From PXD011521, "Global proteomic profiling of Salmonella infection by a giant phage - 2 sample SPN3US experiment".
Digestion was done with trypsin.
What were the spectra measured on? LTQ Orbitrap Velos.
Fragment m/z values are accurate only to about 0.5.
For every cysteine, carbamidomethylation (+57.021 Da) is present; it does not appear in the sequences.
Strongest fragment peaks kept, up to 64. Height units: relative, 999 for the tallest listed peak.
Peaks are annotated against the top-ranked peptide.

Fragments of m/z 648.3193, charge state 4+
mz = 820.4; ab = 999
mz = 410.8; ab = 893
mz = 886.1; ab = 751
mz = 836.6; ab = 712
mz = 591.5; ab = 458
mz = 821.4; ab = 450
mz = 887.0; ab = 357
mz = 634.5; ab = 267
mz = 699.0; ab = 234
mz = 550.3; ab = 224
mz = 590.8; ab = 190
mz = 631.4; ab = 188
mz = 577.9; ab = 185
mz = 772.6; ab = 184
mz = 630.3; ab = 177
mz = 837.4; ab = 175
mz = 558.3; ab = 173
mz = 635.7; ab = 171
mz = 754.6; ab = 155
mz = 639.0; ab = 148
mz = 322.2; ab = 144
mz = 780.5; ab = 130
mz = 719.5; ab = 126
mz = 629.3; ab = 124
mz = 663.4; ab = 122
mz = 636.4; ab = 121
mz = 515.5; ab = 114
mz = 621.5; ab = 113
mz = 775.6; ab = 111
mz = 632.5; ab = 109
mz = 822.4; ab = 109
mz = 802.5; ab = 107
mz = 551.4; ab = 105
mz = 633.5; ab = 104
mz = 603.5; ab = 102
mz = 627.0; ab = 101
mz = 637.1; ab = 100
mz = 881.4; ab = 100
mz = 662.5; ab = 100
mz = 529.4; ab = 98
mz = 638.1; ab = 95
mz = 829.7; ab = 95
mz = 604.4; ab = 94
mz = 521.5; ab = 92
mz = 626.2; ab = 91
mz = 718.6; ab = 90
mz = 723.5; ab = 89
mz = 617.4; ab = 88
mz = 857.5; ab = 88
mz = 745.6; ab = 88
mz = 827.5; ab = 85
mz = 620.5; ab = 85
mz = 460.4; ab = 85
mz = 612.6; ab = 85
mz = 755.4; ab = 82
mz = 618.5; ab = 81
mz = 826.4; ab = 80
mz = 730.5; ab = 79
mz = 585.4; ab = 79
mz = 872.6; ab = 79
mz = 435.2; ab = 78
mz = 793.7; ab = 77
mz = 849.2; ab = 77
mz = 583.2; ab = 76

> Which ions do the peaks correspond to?
322.2 = y2, 410.8 = y7++, 521.5 = b9++, 577.9 = b10++, 634.5 = b11++, 662.5 = y11++, 699.0 = b12++, 723.5 = y6, 772.6 = b13++, 775.6 = y13++, 793.7 = y20+++, 820.4 = y7, 821.4 = y7 iso1, 826.4 = y21+++, 836.6 = b14++, 881.4 = b8, 886.1 = b15++

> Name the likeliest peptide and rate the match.
IVTSHDDICLIEFQVPASQDFR, 0.99

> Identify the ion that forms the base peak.
What appears at m/z 820.4 is y7, namely the last 7 residues (PASQDFR), charge 1+.

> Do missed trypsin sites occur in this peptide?
Missed sites: 0.

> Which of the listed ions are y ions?
y2, y6, y7, y11, y13, y20 and y21.